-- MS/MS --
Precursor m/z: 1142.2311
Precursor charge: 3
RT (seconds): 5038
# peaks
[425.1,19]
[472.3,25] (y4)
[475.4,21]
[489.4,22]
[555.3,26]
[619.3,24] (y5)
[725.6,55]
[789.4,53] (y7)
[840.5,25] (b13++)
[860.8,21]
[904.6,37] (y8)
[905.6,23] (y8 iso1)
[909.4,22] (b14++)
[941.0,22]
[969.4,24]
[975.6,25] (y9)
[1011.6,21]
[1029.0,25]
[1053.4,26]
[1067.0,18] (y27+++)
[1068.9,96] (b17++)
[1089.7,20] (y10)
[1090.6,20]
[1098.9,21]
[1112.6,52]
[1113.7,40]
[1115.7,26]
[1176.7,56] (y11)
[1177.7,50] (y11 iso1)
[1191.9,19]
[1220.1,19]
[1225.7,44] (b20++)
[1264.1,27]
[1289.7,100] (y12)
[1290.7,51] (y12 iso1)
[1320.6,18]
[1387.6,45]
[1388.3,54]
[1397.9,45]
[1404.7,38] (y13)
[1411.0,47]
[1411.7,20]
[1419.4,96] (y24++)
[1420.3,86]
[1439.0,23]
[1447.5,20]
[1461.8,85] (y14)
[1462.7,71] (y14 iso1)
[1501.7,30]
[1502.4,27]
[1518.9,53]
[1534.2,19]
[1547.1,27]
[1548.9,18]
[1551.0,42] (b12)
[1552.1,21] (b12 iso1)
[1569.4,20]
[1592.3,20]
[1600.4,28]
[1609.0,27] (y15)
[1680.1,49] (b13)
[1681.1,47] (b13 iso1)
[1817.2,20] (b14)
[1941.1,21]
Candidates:
* LLVVYPWTQRFFEHFGDLSNADAVM(ox)NNPK (confident, 99%)
Chemical formula: C158H230N40O44S; Calculated mass: 3423.6710 Da; Precursor mass error: +0.1 ppm; Bond coverage: 15 of 28; Observed mass: 3423.671 Da; Residues whose order the peaks leave open: V3-Y5, P6-F12, A23-V24, N26-K29

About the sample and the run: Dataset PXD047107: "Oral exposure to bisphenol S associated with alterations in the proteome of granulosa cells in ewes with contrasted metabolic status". This sample is of Ovis aries origin. Conditions of this sample: strain: Ile-de-France; material: granulosa cells from preovulatory follicles; fraction: gel band 4. Peptides were generated by digestion with trypsin. Run on LTQ Orbitrap Velos. Fragment masses are of low resolution, good to about 0.5 m/z.